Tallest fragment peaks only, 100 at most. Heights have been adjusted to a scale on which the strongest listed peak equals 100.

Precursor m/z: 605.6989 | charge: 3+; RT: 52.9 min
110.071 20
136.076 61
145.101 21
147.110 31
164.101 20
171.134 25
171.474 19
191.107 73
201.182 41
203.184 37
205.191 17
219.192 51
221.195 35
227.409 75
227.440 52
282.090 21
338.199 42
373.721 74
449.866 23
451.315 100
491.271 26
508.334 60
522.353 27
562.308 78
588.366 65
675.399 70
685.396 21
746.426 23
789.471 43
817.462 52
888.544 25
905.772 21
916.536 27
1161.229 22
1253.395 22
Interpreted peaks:
451.315,y1
522.353,y2
491.271,b1
562.308,b2
675.399,b3
746.426,b4
817.462,b5
916.536,b6
789.471,a5
888.544,a6
136.076,imm Y
Ranking: {"(+304.21)-E(+57.02)ALAAVLTYAK(+304.21)": "probable"}
PTMs: an iTRAQ 8-plex tag on the N-terminus, carbamidomethylation on E1 and an iTRAQ 8-plex tag on K11; Theoretical neutral mass: 1814.0763 Da; Error: -0.8 ppm; Explained intensity: 37%; Backbone bonds with an ion: 8 of 10; Order not fixed by the main ion series: L7-Y9

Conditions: Sample origin: Capra hircus. Recorded for this sample: strain: Anhui white goat; material: ovary; itraq mix: prepubertal and pubertal ovaries. The proteins were cleaved with trypsin. Measurements were performed with Q Exactive HF as the instrument.